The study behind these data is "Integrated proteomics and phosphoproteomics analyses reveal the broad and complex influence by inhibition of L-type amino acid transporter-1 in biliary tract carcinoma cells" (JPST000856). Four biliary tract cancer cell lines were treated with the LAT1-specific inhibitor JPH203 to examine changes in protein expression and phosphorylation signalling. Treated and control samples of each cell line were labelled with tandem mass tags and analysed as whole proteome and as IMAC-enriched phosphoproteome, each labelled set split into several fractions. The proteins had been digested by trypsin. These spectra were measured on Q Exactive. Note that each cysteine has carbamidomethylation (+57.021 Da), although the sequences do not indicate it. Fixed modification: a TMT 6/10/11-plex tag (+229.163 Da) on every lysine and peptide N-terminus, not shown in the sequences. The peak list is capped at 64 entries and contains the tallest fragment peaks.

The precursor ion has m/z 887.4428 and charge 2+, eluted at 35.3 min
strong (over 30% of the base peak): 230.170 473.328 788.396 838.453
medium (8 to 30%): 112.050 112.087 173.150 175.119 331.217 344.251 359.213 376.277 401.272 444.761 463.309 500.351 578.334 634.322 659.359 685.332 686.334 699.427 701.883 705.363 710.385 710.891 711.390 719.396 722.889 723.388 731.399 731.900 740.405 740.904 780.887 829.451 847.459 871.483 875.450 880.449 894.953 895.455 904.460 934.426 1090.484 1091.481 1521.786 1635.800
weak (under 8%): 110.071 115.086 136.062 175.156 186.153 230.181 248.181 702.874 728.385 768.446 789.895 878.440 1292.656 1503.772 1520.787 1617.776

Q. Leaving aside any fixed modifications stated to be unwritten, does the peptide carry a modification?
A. Yes, list phosphorylation on T6.

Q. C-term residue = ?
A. Lysine, K.

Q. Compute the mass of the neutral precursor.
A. In daltons, 1772.871, from (m/z − 1.00728) × 2.

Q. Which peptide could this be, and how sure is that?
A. ETSSAT[Phospho]PGRDSK
Reliability: 98%
Other candidates: n/a

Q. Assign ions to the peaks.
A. y1 (376.277), y2 (463.309), y3 (578.334), y6++ (444.761), b1 (359.213), b4 (634.322), b5 (705.363), y6-NH3 (871.483), y11-H3PO4++ (659.359), b6-H3PO4 (788.396), a1 (331.217), precursor-H3PO4++ (838.453), precursor-H2O++ (878.440), imm R-NH3 (112.087), cleaved tag (230.170)

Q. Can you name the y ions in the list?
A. y1, y2, y3 and y6.

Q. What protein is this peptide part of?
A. AF4/FMR2 family member 4 (AFF4, Q9UHB7), residues 523 to 534.

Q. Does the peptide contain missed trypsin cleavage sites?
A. The chain stayed uncut after R9, which makes 1.